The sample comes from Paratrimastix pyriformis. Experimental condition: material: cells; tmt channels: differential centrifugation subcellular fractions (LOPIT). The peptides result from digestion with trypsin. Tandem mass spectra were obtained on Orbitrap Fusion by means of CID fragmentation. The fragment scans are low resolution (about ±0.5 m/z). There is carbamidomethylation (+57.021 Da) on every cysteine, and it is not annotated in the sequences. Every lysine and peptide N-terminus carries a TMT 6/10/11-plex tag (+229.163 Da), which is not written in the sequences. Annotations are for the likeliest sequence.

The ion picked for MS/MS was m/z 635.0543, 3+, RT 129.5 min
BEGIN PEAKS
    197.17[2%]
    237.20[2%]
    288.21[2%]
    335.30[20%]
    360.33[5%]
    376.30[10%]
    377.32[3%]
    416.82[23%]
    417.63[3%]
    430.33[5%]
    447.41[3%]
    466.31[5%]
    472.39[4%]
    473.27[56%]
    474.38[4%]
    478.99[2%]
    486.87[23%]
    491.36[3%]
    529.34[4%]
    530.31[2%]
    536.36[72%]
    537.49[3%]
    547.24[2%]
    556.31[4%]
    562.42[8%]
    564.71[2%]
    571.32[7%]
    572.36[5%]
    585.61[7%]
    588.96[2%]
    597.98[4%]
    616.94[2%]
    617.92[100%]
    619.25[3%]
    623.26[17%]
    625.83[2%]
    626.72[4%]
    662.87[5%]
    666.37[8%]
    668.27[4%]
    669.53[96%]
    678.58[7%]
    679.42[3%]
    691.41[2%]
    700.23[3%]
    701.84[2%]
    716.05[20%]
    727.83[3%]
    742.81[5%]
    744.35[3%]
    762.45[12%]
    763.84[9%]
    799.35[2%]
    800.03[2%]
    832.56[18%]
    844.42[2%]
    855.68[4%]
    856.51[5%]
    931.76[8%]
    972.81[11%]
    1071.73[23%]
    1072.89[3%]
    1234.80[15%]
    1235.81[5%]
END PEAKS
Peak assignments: 617.92 b9^2; 669.53 y4; 536.36 b8^2; 473.27 y2; 1071.73 b8; 486.87 b7^2; 416.82 y5^2; 716.05 b11^2; 335.30 y4^2; 832.56 y5; 1234.80 b9; 762.45 b5; 972.81 b7; 376.30 y1; 666.37 b10^2; 562.42 y8-H2O^2; 931.76 y6; 430.33 b6^2; 1235.81 b9+i; 466.31 y6^2; 474.38 y2+i; 529.34 b3-H2O; 1072.89 b8+i; 377.32 y1+i
Match: GIFSQPIVYPVPK, probability 99%
Mods: only the fixed ones; Formula: C87[13C]8H149N17[15N]2O21; Calculated mass: 1902.1385 Da; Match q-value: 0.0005; Taxon: Paratrimastix pyriformis; Residues the ladder does not order: G1-Q5